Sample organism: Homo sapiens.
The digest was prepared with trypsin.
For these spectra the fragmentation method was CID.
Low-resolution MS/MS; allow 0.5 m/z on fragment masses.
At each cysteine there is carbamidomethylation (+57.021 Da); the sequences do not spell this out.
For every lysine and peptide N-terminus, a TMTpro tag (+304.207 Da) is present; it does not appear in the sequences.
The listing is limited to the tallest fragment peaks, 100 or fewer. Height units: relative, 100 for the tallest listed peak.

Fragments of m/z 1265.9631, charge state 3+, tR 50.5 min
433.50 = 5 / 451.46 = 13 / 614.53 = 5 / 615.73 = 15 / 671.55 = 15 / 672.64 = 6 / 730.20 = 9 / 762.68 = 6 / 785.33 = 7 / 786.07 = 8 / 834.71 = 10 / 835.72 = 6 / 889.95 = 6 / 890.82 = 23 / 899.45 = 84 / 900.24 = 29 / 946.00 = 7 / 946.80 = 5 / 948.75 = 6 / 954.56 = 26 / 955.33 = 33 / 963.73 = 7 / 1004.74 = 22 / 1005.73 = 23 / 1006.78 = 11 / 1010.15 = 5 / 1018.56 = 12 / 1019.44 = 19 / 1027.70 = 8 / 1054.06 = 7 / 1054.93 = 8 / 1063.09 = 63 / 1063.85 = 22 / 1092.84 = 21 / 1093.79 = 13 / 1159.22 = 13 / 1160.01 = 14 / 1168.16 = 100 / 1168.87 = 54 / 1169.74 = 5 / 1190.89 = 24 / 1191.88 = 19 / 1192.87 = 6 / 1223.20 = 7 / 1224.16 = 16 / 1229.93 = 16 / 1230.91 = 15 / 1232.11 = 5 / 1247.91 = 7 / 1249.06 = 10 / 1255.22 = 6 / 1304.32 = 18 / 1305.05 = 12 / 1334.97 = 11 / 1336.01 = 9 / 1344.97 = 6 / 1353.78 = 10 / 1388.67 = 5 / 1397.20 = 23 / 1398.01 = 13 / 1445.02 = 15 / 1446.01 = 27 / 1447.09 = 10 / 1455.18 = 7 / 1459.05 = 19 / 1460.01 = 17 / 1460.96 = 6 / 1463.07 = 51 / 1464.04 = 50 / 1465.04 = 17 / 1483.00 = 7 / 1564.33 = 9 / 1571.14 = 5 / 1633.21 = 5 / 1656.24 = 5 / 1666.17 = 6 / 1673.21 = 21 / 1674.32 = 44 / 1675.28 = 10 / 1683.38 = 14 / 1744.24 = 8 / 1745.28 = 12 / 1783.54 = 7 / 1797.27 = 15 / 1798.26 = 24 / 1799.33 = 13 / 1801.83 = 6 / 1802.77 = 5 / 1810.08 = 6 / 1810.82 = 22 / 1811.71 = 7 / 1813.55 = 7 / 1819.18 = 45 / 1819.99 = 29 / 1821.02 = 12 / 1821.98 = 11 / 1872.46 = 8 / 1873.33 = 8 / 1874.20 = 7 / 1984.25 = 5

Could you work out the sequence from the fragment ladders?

The neutral mass calculated from the precursor m/z 1265.9631 and charge 3+ is 3794.867 Da.

y ions: C-terminus first, starting mass water plus a proton (19.018):
y1 451.46: +432.44 = K(+304.21)
y2 614.53: +163.07 = Y
y3 671.55: +57.02 = G
y4 834.71: +163.16 = Y
y5 948.75: +114.04 = N
y6 1005.73: +56.98 = G
y7 1092.84: +87.11 = S
y8 1229.93: +137.09 = H
y9 1344.97: +115.04 = D
y? 1459.05: +114.08 = possibly N, or G + G
y? 1797.27: +338.22 = unidentified residues
Step from the final y ion to the whole peptide (MH+): 1998.60 = unidentified residues

b ions read from the N-terminal end; the starting point is a proton (1.007):
b1 433.50: +432.49 = Q with the terminal +304.21
b? 762.68: +329.18 = unidentified residues
b? 890.82: +128.14 = Q
b? 1004.74: +113.92 = N
b? 1190.89: +186.15 = W
b? 1247.91: +57.02 = G
b? 1334.97: +87.06 = S
b? 1463.07: +128.10 = Q
b? 1673.21: +210.14 = a gap that could be L/I + P
b? 1744.24: +71.03 = A

Given the precursor mass, the b ion at 1744.24 and the y ion at 1797.27 break bonds that are 255.37 apart: a gap that could be R + V

These steps get as far as Q(329.18 Da)QNWGSQ(210.14 Da)A(255.37 Da)(338.22 Da)(114.08 Da)DHSGNYGYK, leaving the gaps open.

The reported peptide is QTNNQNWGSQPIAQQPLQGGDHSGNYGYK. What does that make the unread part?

- TNN: calculated 329.134, observed 329.18
- PI: calculated 210.137, observed 210.14
- QQ: calculated 256.117, observed 255.37
- PLQ: calculated 338.195, observed 338.22
- GG: calculated 114.043, observed 114.08
Whole peptide: calculated 3794.865 Da, measured 3794.867.

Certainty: 0.99
Annotation:
451.46 y1
614.53 y2
671.55 y3
834.71 y4
948.75 y5
1005.73 y6
1092.84 y7
1229.93 y8
615.73 y8 2+
1344.97 y9
1459.05 y11
730.20 y11 2+
1797.27 y14
433.50 b1
762.68 b4
890.82 b5
1004.74 b6
1190.89 b7
1247.91 b8
1334.97 b9
1463.07 b10
1673.21 b12
1744.24 b13
1446.01 b10-NH3
1656.24 b12-NH3
1445.02 b10-H2O or y24-H2O 2+
672.64 y3 isotope
835.72 y4 isotope
1006.78 y6 isotope
1093.79 y7 isotope
1191.88 b7 isotope
1336.01 b9 isotope
1447.09 b10-NH3 isotope
1460.01 y11 isotope
1464.04 b10 isotope